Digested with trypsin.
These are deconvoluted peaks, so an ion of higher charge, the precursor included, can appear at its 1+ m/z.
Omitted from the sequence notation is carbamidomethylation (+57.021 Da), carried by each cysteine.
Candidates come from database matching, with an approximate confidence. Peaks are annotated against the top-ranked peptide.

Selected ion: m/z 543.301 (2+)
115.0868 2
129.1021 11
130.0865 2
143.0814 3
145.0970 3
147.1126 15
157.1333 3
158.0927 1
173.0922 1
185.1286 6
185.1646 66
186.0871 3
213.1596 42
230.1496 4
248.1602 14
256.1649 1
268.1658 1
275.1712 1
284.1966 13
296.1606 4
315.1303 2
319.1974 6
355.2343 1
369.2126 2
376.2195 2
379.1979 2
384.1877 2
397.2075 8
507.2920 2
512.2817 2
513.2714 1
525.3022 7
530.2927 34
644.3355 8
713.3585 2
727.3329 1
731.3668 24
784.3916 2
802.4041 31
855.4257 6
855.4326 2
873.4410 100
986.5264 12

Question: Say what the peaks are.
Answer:
147.11: y1
275.17: y2
376.22: y3
530.29: y5
644.34: y6
731.37: y7
802.40: y8
873.44: y9
986.53: y10
213.16: b2
284.20: b3
355.23: b4
129.10: y1-H2O
130.09: y1-NH3
512.28: y5-H2O
513.27: y5-NH3
713.36: y7-H2O
784.39: y8-H2O
855.43: y9-H2O
185.16: a2
115.09: int. AA-CO
143.08: int. AA
157.13: int. LA-CO
185.13: int. LA
256.16: int. LAA
384.19: int. PGTQ

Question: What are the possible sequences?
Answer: VLAASNPGTQK
Confidence: 99%

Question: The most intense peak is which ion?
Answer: The identity of the m/z 873.4410 peak is y9: the last 9 residues (AASNPGTQK), charge 1+.

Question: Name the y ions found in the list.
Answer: y1, y2, y3, y5, y6, y7, y8, y9 and y10.